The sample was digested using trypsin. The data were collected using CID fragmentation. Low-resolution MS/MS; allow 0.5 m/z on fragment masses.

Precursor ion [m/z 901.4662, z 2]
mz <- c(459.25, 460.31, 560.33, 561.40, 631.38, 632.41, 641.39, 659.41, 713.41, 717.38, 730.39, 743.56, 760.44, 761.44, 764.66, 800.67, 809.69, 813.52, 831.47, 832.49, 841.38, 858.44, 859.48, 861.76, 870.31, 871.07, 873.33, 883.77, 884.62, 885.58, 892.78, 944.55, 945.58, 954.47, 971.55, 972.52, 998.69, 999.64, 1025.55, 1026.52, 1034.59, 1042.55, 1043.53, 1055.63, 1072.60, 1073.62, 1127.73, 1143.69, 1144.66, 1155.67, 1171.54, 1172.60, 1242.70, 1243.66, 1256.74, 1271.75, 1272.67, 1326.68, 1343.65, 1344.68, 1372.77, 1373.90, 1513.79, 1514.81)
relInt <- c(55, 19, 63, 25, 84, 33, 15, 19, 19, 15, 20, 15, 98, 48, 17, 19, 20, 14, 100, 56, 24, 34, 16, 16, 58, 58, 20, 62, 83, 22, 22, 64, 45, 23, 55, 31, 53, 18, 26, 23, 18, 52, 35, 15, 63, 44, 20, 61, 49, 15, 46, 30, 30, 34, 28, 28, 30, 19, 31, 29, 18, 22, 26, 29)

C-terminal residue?
Arginine, i.e. R.

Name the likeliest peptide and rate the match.
ALNMTQAQLAEATGINR
How sure: confident

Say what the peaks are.
y4 at 459.25; y4 isotope at 460.31; y5 at 560.33; y5 isotope at 561.40; y6 at 631.38; y6 isotope at 632.41; b6-H2O at 641.39; b6 at 659.41; b7-NH3 at 713.41; b7 at 730.39; y7 at 760.44; y7 isotope at 761.44; y15²⁺ at 809.69; y8-H2O at 813.52; y8 at 831.47; y8 isotope at 832.49; b8-NH3 at 841.38; b8 at 858.44; b8 isotope at 859.48; precursor-H2O²⁺ at 892.78; y9 at 944.55; y9 isotope at 945.58; b9-NH3 at 954.47; b9 at 971.55; b9 isotope at 972.52; b10-NH3 at 1025.55; b10 at 1042.55; b10 isotope at 1043.53; y10-NH3 at 1055.63; y10 at 1072.60; y10 isotope at 1073.62; y11 at 1143.69; y11 isotope at 1144.66; b11 at 1171.54; b11 isotope at 1172.60; b12 at 1242.70; y12 at 1271.75; b13-NH3 at 1326.68; b13 at 1343.65; b13 isotope at 1344.68; y13 at 1372.77; b15 at 1513.79; b15 isotope at 1514.81

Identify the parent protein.
UDP-glucose 6-dehydrogenase (SAMN02745229_01581, A0A1M5YMF6, Butyrivibrio fibrisolvens), residues 19 to 35.

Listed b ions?
b6, b7, b8, b9, b10, b11, b12, b13 and b15.

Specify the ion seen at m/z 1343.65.
You are looking at b13 at m/z 1343.65, which corresponds to the first 13 residues (ALNMTQAQLAEAT), charge 1+.